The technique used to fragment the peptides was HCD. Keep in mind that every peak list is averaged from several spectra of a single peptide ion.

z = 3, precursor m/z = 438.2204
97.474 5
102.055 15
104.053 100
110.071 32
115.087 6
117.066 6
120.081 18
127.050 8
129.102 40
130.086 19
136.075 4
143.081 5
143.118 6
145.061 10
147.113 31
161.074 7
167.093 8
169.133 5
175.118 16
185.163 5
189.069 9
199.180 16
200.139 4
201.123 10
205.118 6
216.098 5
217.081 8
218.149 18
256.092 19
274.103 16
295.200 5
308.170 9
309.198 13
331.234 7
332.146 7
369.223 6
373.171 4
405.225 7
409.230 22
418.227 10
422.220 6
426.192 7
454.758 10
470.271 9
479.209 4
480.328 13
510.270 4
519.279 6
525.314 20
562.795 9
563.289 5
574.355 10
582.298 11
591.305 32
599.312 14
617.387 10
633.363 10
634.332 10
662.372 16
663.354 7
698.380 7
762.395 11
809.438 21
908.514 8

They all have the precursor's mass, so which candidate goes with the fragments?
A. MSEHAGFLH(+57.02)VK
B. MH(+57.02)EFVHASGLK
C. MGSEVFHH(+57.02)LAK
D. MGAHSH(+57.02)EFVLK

Best fit: C
Matched fragment ions of the b and y series: 2 for A, 2 for B, 13 for C and 4 for D.

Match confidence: 95%
Fragment matches: 102.055 -> imm E, 104.053 -> imm M, 110.071 -> imm H, 117.066 -> int GS-CO, 120.081 -> imm F, 127.050 -> int GS-H2O, 129.102 -> y1-H2O, 130.086 -> y1-NH3, 145.061 -> int GS, 147.113 -> y1, 161.074 -> a2, 189.069 -> b2, 200.139 -> y2-H2O, 201.123 -> y2-NH3, 217.081 -> int SE, 218.149 -> y2, 256.092 -> int GSE-H2O, 274.103 -> int GSE, 308.170 -> int H(+57.02)L, 331.234 -> y3, 332.146 -> int HH(+57.02), 373.171 -> int GSEV, 405.225 -> y6++, 454.758 -> y7++, 479.209 -> int FHH(+57.02), 510.270 -> y8-H2O++, 519.279 -> y8++, 525.314 -> y4, 562.795 -> y9++, 563.289 -> y9++ 13C, 582.298 -> y10-H2O++, 591.305 -> y10++, 662.372 -> y5, 809.438 -> y6, 908.514 -> y7